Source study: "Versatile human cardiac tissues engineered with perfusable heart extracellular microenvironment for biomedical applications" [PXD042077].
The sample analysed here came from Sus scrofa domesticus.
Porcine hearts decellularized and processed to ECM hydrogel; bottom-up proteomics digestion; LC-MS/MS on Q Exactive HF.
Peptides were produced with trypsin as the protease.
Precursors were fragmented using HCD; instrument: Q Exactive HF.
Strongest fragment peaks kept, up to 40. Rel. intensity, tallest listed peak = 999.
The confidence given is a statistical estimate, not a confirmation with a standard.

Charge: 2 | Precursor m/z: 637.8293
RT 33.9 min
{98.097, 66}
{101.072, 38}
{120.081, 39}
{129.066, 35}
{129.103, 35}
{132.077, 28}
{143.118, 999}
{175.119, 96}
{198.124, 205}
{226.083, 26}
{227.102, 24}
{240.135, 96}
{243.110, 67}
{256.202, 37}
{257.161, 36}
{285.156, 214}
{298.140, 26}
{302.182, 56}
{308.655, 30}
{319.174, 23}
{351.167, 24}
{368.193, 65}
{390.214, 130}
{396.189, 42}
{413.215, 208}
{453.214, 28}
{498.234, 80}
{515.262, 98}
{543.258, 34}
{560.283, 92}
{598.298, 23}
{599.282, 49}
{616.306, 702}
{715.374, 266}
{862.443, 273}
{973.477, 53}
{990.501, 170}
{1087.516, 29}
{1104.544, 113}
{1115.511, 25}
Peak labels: y1 175.12, y3 319.17, y4 390.21, y6 616.31, y6++ 308.66, y7 715.37, y8 862.44, y9 990.50, y10 1104.54, b2 285.16, b3 413.22, b4 560.28, y6-H2O 598.30, y6-NH3 599.28, y9-NH3 973.48, y10-NH3 1087.52, b3-NH3 396.19, b4-NH3 543.26, a1 143.12, a2 257.16, int(AG) 129.07, int(PE) 227.10, int(NQ) 243.11, int(PEA) 298.14, immonium Q 101.07, immonium F 120.08
Proposed sequence: [+57.0215]-LNQFVPEAGSR
Estimated confidence: more likely than not, 80%